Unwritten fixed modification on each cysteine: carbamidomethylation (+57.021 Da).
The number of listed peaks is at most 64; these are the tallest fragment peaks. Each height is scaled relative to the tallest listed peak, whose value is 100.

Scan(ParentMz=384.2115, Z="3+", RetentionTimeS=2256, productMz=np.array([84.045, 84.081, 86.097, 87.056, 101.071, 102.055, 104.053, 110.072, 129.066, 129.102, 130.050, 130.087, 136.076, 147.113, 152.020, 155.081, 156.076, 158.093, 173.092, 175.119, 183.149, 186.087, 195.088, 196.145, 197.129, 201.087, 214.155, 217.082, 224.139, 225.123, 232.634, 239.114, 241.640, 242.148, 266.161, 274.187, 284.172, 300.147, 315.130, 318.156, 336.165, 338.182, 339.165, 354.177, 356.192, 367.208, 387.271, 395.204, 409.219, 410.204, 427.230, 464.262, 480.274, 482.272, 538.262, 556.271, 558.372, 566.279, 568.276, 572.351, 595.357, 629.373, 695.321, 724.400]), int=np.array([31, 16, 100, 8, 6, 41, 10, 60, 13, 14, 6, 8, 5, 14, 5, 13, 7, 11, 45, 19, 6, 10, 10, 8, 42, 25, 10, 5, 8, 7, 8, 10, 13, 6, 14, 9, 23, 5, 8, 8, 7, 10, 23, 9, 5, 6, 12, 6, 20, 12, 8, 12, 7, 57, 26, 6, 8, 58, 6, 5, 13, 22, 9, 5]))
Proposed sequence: QINAELPTHK (confidence 99%)
Modified residues: none | Calculated monoisotopic mass: 1149.6142 Da | Explained intensity: 70% | Cleavages seen: 7 of 9 | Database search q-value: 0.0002 | Organism: Segatella baroniae | Measured neutral mass: 1149.613 Da
Identified fragments:
m/z 84.045: E-H2O immonium
m/z 84.081: K-NH3 immonium
m/z 86.097: L/I immonium
m/z 87.056: N immonium
m/z 101.071: a1
m/z 102.055: E immonium
m/z 110.072: H immonium
m/z 129.102: y1-H2O
m/z 130.087: y1-NH3
m/z 147.113: y1
m/z 158.093: int NA-CO
m/z 173.092: int AE-CO
m/z 186.087: int NA
m/z 201.087: int AE
m/z 214.155: a2
m/z 224.139: b2-H2O
m/z 225.123: b2-NH3
m/z 232.634: y4-H2O²⁺
m/z 239.114: int TH
m/z 241.640: y4²⁺
m/z 242.148: b2
m/z 266.161: y2-H2O
m/z 284.172: y2
m/z 315.130: int NAE
m/z 318.156: int PTH-H2O
m/z 336.165: int PTH
m/z 338.182: b3-H2O
m/z 339.165: b3-NH3
m/z 356.192: b3
m/z 367.208: y3-H2O
m/z 409.219: b4-H2O
m/z 410.204: b4-NH3
m/z 427.230: b4
m/z 464.262: y4-H2O
m/z 482.272: y4
m/z 538.262: b5-H2O
m/z 556.271: b5
m/z 595.357: y5
m/z 724.400: y6

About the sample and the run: Species: Segatella baroniae B14. The sample: strain: B14; material: cells; medium: M2-B. The digesting enzyme was trypsin. Spectra were acquired by HCD fragmentation; the instrument was Q Exactive HF.